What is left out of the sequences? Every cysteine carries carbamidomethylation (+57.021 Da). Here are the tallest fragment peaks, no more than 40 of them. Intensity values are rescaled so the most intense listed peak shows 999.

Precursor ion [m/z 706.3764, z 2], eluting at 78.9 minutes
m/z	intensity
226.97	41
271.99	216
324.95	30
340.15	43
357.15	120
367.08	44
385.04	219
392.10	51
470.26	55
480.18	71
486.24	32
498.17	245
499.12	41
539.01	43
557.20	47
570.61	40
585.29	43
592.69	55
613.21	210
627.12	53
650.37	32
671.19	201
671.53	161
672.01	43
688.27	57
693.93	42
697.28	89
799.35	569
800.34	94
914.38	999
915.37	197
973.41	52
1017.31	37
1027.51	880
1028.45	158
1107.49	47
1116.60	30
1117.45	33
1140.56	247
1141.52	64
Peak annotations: 271.99 = b3 | 357.15 = a4 | 367.08 = b4-H2O | 385.04 = b4 | 392.10 = y4 | 470.26 = a5 | 480.18 = b5-H2O | 498.17 = b5 | 499.12 = b5 M+1 | 539.01 = y5 | 585.29 = a6 | 613.21 = b6 | 697.28 = parent-H2O(2+) | 799.35 = y7 | 800.34 = y7 M+1 | 914.38 = y8 | 915.37 = y8 M+1 | 1027.51 = y9 | 1028.45 = y9 M+1 | 1107.49 = b10 | 1140.56 = y10 | 1141.52 = y10 M+1
First choice: TGLILDPYFSGTK (prob. 65%) / TGLLLDPYFSGTK (prob. 30%)
Observed mass: 1410.738 Da

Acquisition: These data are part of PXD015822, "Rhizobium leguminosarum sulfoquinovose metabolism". The origin of the sample is Rhizobium cf. leguminosarum. Recorded for this sample: material: whole cell lysate; treatment: sulfoquinovose. Proteolysis was carried out with trypsin. The peptide ions were fragmented by CID; the mass spectrometer was LTQ Orbitrap Elite. Fragment masses are of low resolution, good to about 0.5 m/z.